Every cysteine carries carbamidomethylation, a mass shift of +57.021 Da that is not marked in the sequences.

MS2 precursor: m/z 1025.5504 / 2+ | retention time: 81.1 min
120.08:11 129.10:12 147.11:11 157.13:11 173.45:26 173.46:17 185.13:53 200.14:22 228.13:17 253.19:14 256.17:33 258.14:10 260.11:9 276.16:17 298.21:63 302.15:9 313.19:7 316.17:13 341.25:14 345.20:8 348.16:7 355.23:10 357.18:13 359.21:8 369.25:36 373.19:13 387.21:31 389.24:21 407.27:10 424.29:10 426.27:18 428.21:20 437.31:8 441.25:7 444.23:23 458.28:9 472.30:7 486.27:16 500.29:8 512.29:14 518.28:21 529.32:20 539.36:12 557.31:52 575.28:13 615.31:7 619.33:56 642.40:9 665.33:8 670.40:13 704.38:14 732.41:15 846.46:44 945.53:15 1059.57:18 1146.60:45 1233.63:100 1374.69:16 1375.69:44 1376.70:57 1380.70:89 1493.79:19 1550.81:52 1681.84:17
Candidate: IALAMGLFSSNVNITEIEK (very high, 99%)
Mass error: +2.3 ppm; Matched intensity: 71%; Bond coverage: 17 of 18; Protein match: Phosphate acetyltransferase (pta, A0AA86DY27); Position in protein: 341-359; Neutral mass: 2049.086 Da; Residues whose order the peaks leave open: I1-A2
Labelled peaks: 120.08 imm(F), 129.10 y(1)-H2O, 147.11 y(1), 157.13 a(2), 185.13 b(2), 200.14 internal-NI-CO, 228.13 internal-NI, 256.17 internal-ALA, 258.14 y(2)-H2O, 260.11 internal-AMG, 276.16 y(2), 298.21 b(3), 302.15 internal-MGL, 316.17 internal-LAM, 341.25 a(4), 369.25 b(4), 373.19 internal-LAMG, 387.21 internal-ALAM, 389.24 y(3), 472.30 a(5), 500.29 b(5), 518.28 y(4), 529.32 a(6), 557.31 b(6), 619.33 y(5), 642.40 a(7), 670.40 b(7), 732.41 y(6), 846.46 y(7), 945.53 y(8), 1059.57 y(9), 1146.60 y(10), 1233.63 y(11), 1380.70 y(12), 1493.79 y(13), 1550.81 y(14), 1681.84 y(15)

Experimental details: The study covers Sulfurospirillum multivorans and Sulfurospirillum cavolei NBRC 109482. Experimental condition: material: cells; extract: crude extract, short SDS gel cleanup. Cleaved with trypsin. Peptides were fragmented with HCD and the spectra were recorded on Orbitrap Fusion.